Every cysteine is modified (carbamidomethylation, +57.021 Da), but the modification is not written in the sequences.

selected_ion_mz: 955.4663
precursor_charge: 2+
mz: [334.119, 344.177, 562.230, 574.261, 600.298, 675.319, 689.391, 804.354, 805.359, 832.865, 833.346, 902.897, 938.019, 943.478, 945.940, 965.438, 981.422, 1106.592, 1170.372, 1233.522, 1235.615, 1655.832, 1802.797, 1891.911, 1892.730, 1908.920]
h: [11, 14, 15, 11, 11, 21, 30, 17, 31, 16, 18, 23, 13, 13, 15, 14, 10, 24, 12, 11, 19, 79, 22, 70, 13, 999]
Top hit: M[Oxidation]WEVLESTTQTK[hydroxyisobutyryl]AQR (unlikely)
Measured neutral mass: 1908.918 Da
Peak labels: y5 at 689.39, b5 at 675.32, y10 at 1235.62, b6 at 804.35, b4 at 562.23, b2 at 334.12

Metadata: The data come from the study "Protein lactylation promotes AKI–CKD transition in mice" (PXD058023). The sample was obtained from Mus musculus. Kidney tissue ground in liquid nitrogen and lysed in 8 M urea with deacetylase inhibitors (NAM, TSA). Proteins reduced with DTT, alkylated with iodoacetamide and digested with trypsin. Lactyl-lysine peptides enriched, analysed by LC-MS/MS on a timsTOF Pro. Sample details: material: kidney. enzyme=trypsin. The data come from timsTOF Pro. Fragment m/z values are singly charged equivalents where a charge could be assigned, and as recorded otherwise.